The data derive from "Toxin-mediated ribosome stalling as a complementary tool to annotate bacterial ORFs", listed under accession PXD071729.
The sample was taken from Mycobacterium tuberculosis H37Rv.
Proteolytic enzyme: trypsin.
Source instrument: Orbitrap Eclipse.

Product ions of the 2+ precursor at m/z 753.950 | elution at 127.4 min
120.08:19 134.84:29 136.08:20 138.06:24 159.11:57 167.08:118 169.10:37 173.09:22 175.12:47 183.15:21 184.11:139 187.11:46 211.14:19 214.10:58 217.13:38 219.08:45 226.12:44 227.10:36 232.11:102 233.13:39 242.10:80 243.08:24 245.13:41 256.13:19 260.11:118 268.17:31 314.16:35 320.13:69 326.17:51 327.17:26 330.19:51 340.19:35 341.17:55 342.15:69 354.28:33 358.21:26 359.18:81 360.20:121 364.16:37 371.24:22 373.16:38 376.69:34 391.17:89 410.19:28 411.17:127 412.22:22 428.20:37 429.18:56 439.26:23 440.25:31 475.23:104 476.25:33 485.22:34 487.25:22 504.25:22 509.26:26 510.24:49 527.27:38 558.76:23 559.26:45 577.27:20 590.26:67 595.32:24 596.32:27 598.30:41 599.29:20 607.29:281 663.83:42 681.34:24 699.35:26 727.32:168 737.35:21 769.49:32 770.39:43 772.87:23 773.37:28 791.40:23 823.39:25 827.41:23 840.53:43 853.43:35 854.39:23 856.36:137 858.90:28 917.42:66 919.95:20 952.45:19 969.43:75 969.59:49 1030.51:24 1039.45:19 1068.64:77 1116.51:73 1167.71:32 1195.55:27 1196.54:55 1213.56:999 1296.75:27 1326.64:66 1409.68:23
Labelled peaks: 175.12 y1 | 371.24 y3 | 769.49 y7 | 840.53 y8 | 1068.64 y10 | 1167.71 y11 | 1296.75 y12 | 211.14 b2 | 340.19 b3 | 439.26 b4 | 183.15 a2
Proposed sequence: LPEVVEATLALPVR
ID confidence: 90%
Matched intensity: 7% | From protein: DNA ligase B (ligB, P9WNV5) | Residues: 240-253 | Observed mass: 1505.885 Da | Order taken from the database: L1-P2, V5-E6, T8-L11, P12-V13
Probably co-isolated: QMVSVATAM(ox)IPFLEHDDANR [z=3] - 260.11 b2 | 359.18 b3 | 360.20 y3 | 475.23 y4 | 590.26 y5 | 727.32 y6 | 856.36 y7 | 1116.51 y9 | 1213.56 y10 | 1326.64 y11